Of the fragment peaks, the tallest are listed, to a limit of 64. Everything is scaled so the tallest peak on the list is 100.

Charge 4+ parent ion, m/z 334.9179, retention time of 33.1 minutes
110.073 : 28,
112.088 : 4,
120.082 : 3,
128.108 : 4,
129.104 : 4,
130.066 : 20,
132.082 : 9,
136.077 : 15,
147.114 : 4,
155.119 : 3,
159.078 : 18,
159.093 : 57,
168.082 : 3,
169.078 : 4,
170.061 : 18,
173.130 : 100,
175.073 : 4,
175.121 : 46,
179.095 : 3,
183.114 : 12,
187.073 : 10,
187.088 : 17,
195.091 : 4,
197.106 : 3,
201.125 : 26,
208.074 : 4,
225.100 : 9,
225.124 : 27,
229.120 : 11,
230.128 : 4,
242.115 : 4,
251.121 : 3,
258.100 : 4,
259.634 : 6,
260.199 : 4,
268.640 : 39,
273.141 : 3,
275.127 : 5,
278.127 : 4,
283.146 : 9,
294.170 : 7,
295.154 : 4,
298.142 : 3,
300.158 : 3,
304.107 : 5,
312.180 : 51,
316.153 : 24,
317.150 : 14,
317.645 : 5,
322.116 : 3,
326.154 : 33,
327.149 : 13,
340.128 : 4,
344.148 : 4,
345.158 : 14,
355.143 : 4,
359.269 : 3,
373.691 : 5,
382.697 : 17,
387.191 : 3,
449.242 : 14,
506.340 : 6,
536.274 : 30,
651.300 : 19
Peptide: SLDAWLDSHHR
Conf.: 0.99
Calculated mass: 1335.6320 Da | Error: +7.8 ppm | Bond coverage: 9 of 10 | Taxon: Homo sapiens | Order taken from the database: S1-L2
Peak identities: 175.121 is y1, 312.180 is y2, 449.242 is y3, 225.124 is y3²⁺, 536.274 is y4, 268.640 is y4²⁺, 651.300 is y5, 326.154 is y5²⁺, 382.697 is y6²⁺, 201.125 is b2, 316.153 is b3, 387.191 is b4, 294.170 is y2-H2O, 295.154 is y2-NH3, 259.634 is y4-H2O²⁺, 317.150 is y5-H2O²⁺, 317.645 is y5-NH3²⁺, 373.691 is y6-H2O²⁺, 183.114 is b2-H2O, 298.142 is b3-H2O, 173.130 is a2, 159.078 is internal DA-CO, 187.073 is internal DA, 197.106 is internal SH-CO, 225.100 is internal SH, 229.120 is internal LD, 275.127 is internal HH, 300.158 is internal LDA, 322.116 is internal DSH-H2O, 340.128 is internal DSH, 110.073 is imm H, 112.088 is imm R-NH3, 159.093 is imm W

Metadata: Organism of origin: Homo sapiens. Method used for fragmentation: HCD.